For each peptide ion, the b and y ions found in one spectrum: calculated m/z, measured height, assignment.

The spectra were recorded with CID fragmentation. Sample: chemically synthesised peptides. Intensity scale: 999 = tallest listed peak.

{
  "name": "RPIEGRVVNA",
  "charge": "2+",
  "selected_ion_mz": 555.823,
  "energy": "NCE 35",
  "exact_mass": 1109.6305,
  "msms": [[204.098, 40, "y2"], [254.161, 42, "b2"], [277.158, 2, "b5++"], [303.166, 13, "y3"], [308.182, 9, "y6++"], [355.209, 163, "b6++"], [367.245, 36, "b3"], [372.704, 1, "y7++"], [402.235, 11, "y4"], [404.743, 59, "b7++"], [429.246, 3, "y8++"], [454.277, 129, "b8++"], [477.772, 122, "y9++"], [496.288, 308, "b4"], [511.299, 999, "b9++"], [558.336, 1, "y5"], [615.357, 396, "y6"], [709.410, 16, "b6"], [744.400, 101, "y7"], [808.479, 1, "b7"], [857.484, 80, "y8"], [907.547, 4, "b8"], [954.537, 646, "y9"]]
}

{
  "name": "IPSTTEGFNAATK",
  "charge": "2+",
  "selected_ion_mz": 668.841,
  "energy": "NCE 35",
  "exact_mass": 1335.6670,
  "msms": [[211.144, 19, "b2"], [248.160, 22, "y2"], [298.176, 15, "b3"], [319.198, 19, "y3"], [326.177, 2, "y6++"], [390.235, 17, "y4"], [399.224, 14, "b4"], [419.209, 3, "y8++"], [469.733, 9, "y9++"], [500.271, 18, "b5"], [504.278, 36, "y5"], [520.256, 3, "y10++"], [563.772, 6, "y11++"], [612.299, 999, "y12++"], [629.314, 47, "b6"], [651.346, 258, "y6"], [686.336, 6, "b7"], [708.367, 199, "y7"], [833.404, 9, "b8"], [837.410, 122, "y8"], [938.458, 144, "y9"], [947.447, 13, "b9"], [1018.484, 16, "b10"], [1039.505, 93, "y10"], [1089.521, 26, "b11"], [1126.537, 207, "y11"], [1190.569, 6, "b12"], [1223.590, 40, "y12"]]
}

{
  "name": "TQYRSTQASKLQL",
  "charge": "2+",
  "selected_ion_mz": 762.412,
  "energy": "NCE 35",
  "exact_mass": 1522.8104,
  "msms": [[230.114, 26, "b2"], [260.160, 36, "y2"], [369.182, 7, "b6++"], [373.245, 85, "y3"], [393.177, 22, "b3"], [394.237, 12, "y7++"], [433.212, 29, "b7++"], [468.730, 32, "b8++"], [488.277, 11, "y9++"], [501.340, 122, "y4"], [512.246, 19, "b9++"], [549.278, 196, "b4"], [566.328, 13, "y10++"], [576.294, 92, "b10++"], [588.372, 190, "y5"], [632.836, 999, "b11++"], [636.310, 42, "b5"], [647.859, 194, "y11++"], [659.409, 116, "y6"], [696.865, 888, "b12++"], [737.358, 93, "b6"], [787.467, 14, "y7"], [865.416, 283, "b7"], [888.515, 13, "y8"], [936.453, 614, "b8"], [975.547, 83, "y9"], [1023.485, 556, "b9"], [1131.648, 13, "y10"], [1151.580, 525, "b10"], [1264.664, 365, "b11"], [1294.711, 41, "y11"], [1392.723, 4, "b12"]]
}